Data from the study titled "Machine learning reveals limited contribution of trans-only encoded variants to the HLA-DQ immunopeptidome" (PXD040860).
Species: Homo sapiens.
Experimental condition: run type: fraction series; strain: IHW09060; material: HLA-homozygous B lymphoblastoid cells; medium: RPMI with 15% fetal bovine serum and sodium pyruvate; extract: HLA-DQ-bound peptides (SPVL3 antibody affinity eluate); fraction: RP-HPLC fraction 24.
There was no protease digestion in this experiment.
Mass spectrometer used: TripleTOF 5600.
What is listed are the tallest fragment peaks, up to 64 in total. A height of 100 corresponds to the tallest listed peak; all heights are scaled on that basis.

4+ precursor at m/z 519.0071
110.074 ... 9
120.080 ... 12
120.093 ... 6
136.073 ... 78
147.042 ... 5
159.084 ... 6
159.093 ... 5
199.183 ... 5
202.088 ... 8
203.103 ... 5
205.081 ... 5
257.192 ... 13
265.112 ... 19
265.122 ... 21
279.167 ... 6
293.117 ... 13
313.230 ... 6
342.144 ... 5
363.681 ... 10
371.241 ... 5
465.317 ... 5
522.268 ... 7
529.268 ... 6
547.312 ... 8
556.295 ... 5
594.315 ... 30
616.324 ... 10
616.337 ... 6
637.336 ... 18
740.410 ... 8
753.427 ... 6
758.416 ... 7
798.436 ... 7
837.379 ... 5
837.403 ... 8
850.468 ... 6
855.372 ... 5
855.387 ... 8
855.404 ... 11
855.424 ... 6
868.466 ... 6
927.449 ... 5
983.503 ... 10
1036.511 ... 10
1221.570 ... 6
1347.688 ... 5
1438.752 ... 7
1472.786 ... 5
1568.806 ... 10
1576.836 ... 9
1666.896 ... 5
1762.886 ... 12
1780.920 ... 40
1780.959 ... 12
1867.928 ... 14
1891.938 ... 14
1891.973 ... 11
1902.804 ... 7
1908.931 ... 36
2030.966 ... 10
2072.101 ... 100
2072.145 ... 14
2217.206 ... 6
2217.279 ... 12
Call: YENVERWLKELRDHAD, probability 0.99
PTMs: none | Formula: C91H137N27O29 | Intensity explained: 40% | Backbone bonds with an ion: 9 of 15 | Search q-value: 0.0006 | Order taken from the database: V4-E5, R6-L8, L11-D13, A15-D16
Explained peaks: 110.074 (imm(H)), 136.073 (imm(Y)), 159.093 (imm(W)), 205.081 (y2), 265.122 (a2), 293.117 (b2), 342.144 (y3), 363.681 (y6++), 556.295 (y13+++), 594.315 (y14+++), 637.336 (y15+++), 837.379 (y7-H2O), 855.404 (y7), 983.503 (y8), 1347.688 (b10), 1438.752 (y11), 1666.896 (y13), 1762.886 (y14-H2O), 1780.920 (y14), 1891.938 (y15-H2O)